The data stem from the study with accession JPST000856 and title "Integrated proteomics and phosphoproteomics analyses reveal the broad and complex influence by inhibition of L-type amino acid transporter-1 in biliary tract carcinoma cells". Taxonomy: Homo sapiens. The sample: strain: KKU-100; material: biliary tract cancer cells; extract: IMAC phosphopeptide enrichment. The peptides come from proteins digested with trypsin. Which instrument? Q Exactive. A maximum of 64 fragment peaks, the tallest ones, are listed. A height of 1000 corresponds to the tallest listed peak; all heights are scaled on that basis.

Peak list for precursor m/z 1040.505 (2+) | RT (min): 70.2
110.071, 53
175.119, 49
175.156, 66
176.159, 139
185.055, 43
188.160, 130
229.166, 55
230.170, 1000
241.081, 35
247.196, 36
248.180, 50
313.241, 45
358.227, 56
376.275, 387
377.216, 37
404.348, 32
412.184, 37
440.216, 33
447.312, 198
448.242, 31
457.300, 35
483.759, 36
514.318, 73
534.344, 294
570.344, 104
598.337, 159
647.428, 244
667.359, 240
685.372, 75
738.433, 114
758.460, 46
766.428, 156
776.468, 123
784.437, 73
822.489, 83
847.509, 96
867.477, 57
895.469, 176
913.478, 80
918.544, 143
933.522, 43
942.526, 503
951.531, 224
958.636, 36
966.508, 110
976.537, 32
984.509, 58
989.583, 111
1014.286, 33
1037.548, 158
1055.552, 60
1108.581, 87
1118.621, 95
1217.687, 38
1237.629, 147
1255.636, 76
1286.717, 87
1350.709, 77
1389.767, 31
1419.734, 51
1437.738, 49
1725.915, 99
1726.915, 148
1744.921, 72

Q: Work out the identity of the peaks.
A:
cleaved tag: 230.170
y1: 376.275
y3: 534.344
y4: 647.428
y2: 447.312
b3-H3PO4: 598.337
y7: 918.544
y5: 776.468
y8: 989.583
y6: 847.509
y9: 1118.621
y11-H3PO4: 1286.717
y12-H3PO4++: 822.489
y5-H2O: 758.460
y10: 1217.687
b2-H3PO4: 241.081

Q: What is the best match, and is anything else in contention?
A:
  [+42.0106]-S[+79.9663]EK[+229.1629]S[+79.9663]VEAAAELSAK[+229.1629] (prob. 99%)

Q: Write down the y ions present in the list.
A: y1, y2, y3, y4, y5, y6, y7, y8, y9 and y10.